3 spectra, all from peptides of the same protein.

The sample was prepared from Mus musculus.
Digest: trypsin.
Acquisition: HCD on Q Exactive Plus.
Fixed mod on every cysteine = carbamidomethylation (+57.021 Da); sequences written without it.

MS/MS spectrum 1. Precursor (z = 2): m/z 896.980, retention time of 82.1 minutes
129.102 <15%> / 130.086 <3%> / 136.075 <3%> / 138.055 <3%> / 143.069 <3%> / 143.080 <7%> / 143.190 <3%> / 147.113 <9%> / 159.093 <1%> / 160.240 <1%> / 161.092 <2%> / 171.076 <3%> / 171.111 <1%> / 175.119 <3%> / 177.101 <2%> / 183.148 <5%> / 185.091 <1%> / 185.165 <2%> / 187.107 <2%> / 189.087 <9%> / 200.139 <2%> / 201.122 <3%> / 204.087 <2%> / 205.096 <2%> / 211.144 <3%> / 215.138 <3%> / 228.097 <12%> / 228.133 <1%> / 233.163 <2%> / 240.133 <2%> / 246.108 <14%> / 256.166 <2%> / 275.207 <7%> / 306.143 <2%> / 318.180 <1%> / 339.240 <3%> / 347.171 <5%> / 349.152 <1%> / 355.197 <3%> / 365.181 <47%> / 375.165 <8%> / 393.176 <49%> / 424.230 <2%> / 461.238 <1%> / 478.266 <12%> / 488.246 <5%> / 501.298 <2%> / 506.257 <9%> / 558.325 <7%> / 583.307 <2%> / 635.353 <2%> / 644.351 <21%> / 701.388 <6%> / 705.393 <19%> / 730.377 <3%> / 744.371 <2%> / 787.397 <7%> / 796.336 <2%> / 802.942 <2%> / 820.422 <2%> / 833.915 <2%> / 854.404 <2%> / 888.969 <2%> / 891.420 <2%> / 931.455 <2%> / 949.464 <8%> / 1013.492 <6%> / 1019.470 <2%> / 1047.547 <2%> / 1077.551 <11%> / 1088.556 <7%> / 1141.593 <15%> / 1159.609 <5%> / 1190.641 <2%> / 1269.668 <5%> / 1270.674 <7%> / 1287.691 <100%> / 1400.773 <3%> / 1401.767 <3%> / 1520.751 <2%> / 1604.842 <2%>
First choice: STGFIPIKEDFGPEKK, probability 99%
Explained peaks:
| m/z | ion |
|---|---|
| 129.102 | y1-18 |
| 130.086 | y1-17 |
| 147.113 | y1 |
| 161.092 | a2 |
| 171.076 | b2-18 |
| 177.101 | GF-28 internal |
| 183.148 | IP-28 internal |
| 189.087 | b2 |
| 205.096 | GF internal |
| 211.144 | IP internal |
| 228.097 | b3-18 |
| 246.108 | b3 |
| 275.207 | y2 |
| 306.143 | TGF internal |
| 318.180 | GFI internal |
| 339.240 | PIK internal |
| 355.197 | PEK internal |
| 365.181 | a4 |
| 375.165 | b4-18 |
| 393.176 | b4 |
| 478.266 | b9-18^2+ |
| 488.246 | b5-18 |
| 501.298 | y4 |
| 506.257 | b5 |
| 558.325 | y5 |
| 583.307 | PIKED internal |
| 635.353 | y11-18^2+ |
| 644.351 | y11^2+ |
| 705.393 | y6 |
| 730.377 | PIKEDF internal |
| 802.942 | y14^2+ |
| 820.422 | y7 |
| 931.455 | y8-18 |
| 949.464 | y8 |
| 1077.551 | y9 |
| 1088.556 | b10 |
| 1190.641 | y10 |
| 1269.668 | y11-18 |
| 1270.674 | y11-17 |
| 1287.691 | y11 |
| 1400.773 | y12 |
| 1401.767 | y12 isotope |
| 1604.842 | y14 |

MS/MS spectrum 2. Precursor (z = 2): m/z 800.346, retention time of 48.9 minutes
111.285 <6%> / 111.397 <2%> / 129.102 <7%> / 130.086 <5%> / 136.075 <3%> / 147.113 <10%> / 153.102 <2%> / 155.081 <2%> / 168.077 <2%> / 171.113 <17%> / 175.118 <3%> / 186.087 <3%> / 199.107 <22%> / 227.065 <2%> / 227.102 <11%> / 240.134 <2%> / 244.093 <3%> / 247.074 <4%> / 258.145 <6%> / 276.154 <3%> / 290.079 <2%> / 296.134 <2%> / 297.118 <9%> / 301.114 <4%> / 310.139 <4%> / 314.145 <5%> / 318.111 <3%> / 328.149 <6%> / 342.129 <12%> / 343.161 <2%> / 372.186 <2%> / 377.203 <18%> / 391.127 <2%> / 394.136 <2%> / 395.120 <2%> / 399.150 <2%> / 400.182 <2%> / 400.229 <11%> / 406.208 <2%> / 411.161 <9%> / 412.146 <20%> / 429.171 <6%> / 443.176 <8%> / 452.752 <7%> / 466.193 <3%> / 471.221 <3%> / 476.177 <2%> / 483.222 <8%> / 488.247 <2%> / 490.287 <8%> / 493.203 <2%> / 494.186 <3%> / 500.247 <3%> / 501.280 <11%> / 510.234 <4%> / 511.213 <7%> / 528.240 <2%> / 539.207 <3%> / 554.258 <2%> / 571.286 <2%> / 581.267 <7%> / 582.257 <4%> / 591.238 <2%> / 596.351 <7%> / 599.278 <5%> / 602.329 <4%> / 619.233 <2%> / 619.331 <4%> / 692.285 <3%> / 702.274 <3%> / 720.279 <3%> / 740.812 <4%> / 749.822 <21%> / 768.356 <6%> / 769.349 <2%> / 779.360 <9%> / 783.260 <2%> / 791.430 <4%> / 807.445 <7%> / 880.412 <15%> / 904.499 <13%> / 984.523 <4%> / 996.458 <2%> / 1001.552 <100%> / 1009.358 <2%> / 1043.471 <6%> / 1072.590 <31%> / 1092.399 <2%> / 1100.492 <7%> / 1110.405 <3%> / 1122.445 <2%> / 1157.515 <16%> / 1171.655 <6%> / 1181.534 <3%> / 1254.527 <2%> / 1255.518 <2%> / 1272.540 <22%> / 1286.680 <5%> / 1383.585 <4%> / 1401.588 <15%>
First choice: TPEDGGYTCEITEK, probability 99%
Explained peaks:
| m/z | ion |
|---|---|
| 129.102 | y1-18 |
| 130.086 | y1-17 |
| 136.075 | Imm-Y |
| 147.113 | y1 |
| 171.113 | a2 |
| 199.107 | b2 |
| 258.145 | y2-18 |
| 276.154 | y2 |
| 310.139 | b3-18 |
| 328.149 | b3 |
| 342.129 | PED internal |
| 377.203 | y3 |
| 391.127 | TCE internal |
| 399.150 | PEDG internal |
| 443.176 | b4 |
| 490.287 | y4 |
| 539.207 | b6-18 |
| 619.233 | PEDGGY internal |
| 619.331 | y5 |
| 692.285 | y12-18^2+ |
| 702.274 | b7-18 |
| 720.279 | b7 |
| 740.812 | y13-18^2+ |
| 749.822 | y13^2+ |
| 779.360 | y6 |
| 880.412 | y7 |
| 1043.471 | y8 |
| 1092.399 | b10-18 |
| 1100.492 | y9 |
| 1110.405 | b10 |
| 1157.515 | y10 |
| 1254.527 | y11-18 |
| 1255.518 | y11-17 |
| 1272.540 | y11 |
| 1401.588 | y12 |
Probable co-eluting peptide: QGQDVAPPPNPVPQR, charge 2, m/z 800.42; its peaks: y1 175.118, b2 186.087, b3 314.145, y3 400.229, b4 429.171, b5 528.240, y5 596.351, b6 599.278, y7 807.445, y8 904.499, y9 1001.552, y10 1072.590, y11 1171.655, y12 1286.680

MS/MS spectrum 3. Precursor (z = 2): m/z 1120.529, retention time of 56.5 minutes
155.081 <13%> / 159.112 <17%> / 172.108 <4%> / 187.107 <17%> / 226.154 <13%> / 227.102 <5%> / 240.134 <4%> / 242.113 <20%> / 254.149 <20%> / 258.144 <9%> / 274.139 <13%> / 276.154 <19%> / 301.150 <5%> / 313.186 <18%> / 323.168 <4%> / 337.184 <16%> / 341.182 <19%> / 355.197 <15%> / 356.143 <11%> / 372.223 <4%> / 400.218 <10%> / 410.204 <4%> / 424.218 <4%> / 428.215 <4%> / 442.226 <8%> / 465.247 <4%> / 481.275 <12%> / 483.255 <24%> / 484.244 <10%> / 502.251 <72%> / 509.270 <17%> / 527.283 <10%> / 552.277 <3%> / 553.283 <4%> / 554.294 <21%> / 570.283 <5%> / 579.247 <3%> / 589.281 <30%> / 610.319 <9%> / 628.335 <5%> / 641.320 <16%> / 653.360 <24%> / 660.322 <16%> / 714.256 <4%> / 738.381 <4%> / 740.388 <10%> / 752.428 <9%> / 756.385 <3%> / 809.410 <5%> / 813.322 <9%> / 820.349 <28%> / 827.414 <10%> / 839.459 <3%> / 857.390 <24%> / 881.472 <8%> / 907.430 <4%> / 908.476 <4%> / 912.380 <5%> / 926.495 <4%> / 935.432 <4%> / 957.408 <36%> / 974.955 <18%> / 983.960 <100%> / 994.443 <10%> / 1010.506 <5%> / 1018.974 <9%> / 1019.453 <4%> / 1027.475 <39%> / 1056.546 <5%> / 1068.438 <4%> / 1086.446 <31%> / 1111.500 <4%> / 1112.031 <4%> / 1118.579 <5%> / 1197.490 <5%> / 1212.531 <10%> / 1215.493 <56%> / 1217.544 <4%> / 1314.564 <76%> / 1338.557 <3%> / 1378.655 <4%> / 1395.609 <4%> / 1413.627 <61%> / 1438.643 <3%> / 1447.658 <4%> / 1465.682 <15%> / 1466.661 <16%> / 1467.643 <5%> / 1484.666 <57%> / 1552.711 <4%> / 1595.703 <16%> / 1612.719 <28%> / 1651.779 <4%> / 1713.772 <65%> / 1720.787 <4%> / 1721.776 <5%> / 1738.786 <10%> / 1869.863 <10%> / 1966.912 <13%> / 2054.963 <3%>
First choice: SVSPGVTQAVVEEHCASPEEK, probability 99%
Explained peaks:
| m/z | ion |
|---|---|
| 155.081 | PG internal |
| 159.112 | a2 |
| 187.107 | b2 |
| 227.102 | PE internal |
| 242.113 | SPG internal |
| 254.149 | PGV internal |
| 258.144 | y2-18 |
| 274.139 | b3 |
| 276.154 | y2 |
| 301.150 | TQA internal |
| 341.182 | VSPG internal |
| 355.197 | PGVT internal |
| 356.143 | PEE internal |
| 400.218 | a5 |
| 410.204 | b5-18 |
| 428.215 | b5 |
| 483.255 | PGVTQ internal |
| 484.244 | y4-18 |
| 502.251 | y4 |
| 509.270 | b6-18 |
| 527.283 | b6 |
| 554.294 | PGVTQA internal |
| 589.281 | y5 |
| 610.319 | b7-18 |
| 628.335 | b7 |
| 660.322 | y6 |
| 738.381 | b8-18 |
| 756.385 | b8 |
| 809.410 | b9-18 |
| 820.349 | y7 |
| 857.390 | y15^2+ |
| 908.476 | b10-18 |
| 926.495 | b10 |
| 935.432 | y17^2+ |
| 957.408 | y8 |
| 974.955 | y18-18^2+ |
| 983.960 | y18^2+ |
| 1018.974 | y19-17^2+ |
| 1027.475 | y19^2+ |
| 1068.438 | y9-18 |
| 1086.446 | y9 |
| 1197.490 | y10-18 |
| 1215.493 | y10 |
| 1314.564 | y11 |
| 1395.609 | y12-18 |
| 1413.627 | y12 |
| 1466.661 | y13-18 |
| 1467.643 | y13-17 |
| 1484.666 | y13 |
| 1595.703 | y14-17 |
| 1612.719 | y14 |
| 1651.779 | b16 |
| 1713.772 | y15 |
| 1720.787 | b17-18 |
| 1721.776 | b17-17 |
| 1738.786 | b17 |
| 1869.863 | y17 |
| 1966.912 | y18 |

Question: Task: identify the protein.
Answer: Microtubule-associated protein 1B (Map1b, P14873).